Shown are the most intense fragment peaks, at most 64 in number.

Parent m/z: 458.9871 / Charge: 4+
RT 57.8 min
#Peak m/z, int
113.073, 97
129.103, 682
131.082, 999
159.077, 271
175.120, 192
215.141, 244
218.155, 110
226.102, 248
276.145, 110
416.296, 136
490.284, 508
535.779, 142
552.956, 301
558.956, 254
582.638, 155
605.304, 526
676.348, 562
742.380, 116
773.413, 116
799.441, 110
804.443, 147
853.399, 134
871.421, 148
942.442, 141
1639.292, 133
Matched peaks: y1 +R at 175.120; y4 +AMI at 490.284; y6 +AD at 676.348; y7 +K at 804.443; y13^2+ at 773.413; y14^3+ +E at 558.956; y15^3+ +A at 582.638; b2 +SA at 159.077; a2 at 131.082
Peptide candidates:
1. SAEIERDLDKADAMIR (confidence 99%)
Molecular formula: C75H129N23O28S
Calculated monoisotopic mass: 1831.9098 Da
Precursor error: +5.2 ppm
Intensity explained: 49%
Bond coverage: 7 of 15
Taxon: Pogona vitticeps
Neutral mass: 1831.919 Da
Order not fixed by the main ion series: I4-D9, A11-D12, A13-I15

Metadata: Organisms in this study: Anolis carolinensis and Pogona vitticeps. Tissue lysed in urea/thiourea/CHAPSO/DTT at 70 °C, homogenized, reduced, alkylated, SP3 bead cleanup, trypsin/LysC digestion, SPE; nano-LC Ultimate 3000 with Orbitrap Exploris 480 and FAIMS. Sample conditions: material: back skin. The peptides come from proteins digested with trypsin. The instrument was Orbitrap Exploris 480, and the fragmentation method was HCD.